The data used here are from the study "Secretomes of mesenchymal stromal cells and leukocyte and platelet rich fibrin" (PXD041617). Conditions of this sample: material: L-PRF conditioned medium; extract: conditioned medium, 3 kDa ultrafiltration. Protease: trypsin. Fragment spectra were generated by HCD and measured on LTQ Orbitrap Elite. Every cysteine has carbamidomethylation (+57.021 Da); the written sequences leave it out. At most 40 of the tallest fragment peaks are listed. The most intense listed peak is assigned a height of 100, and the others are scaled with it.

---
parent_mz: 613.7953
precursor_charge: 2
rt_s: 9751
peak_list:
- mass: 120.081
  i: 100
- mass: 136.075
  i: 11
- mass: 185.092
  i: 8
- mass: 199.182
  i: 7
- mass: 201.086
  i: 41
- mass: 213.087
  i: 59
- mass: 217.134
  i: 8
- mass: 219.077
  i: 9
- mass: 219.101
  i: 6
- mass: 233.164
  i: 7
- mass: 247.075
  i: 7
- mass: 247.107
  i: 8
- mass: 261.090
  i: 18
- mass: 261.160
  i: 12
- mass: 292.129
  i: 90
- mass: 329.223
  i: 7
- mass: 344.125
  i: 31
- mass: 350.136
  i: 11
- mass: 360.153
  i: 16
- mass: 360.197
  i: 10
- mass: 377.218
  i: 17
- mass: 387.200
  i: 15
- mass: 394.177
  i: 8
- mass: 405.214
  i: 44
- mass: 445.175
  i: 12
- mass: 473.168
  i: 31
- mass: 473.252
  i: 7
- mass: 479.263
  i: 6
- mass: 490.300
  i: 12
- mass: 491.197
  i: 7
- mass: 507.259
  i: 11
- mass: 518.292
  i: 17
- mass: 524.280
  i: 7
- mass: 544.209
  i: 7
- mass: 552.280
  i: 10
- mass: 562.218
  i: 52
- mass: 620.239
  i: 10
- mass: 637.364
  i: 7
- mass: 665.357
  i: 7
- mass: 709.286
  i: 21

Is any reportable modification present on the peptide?
No.

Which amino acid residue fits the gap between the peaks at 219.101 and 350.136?
The gap equals 131.035 and corresponds to methionine (M), which has a residue mass of 131.040.

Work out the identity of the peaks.
y(2) +EA at 219.101; y(3) +M at 350.136; y(5) +PD at 562.218; y(6) +F at 709.286; b(3) +SGF at 292.129; b(4) +L at 405.214; b(5) +L at 518.292; b(6) +F at 665.357; y(2)-H2O at 201.086; y(5)-H2O at 544.209; b(4)-H2O at 387.200; a(4) at 377.218; a(5) at 490.300; internal-PD-CO at 185.092; internal-PD at 213.087; internal-DM-CO at 219.077; internal-FL-CO at 233.164; internal-DM at 247.075; internal-ME at 261.090; internal-FL at 261.160; internal-PDM at 344.125; internal-FPD at 360.153; internal-PDME at 473.168; internal-FPDM at 491.197; imm. F at 120.081

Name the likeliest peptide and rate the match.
{"SGFLLFPDMEA": "highly likely"}

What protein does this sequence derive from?
Complement C1q subcomponent subunit B (C1QB, P02746), residues 243 to 253.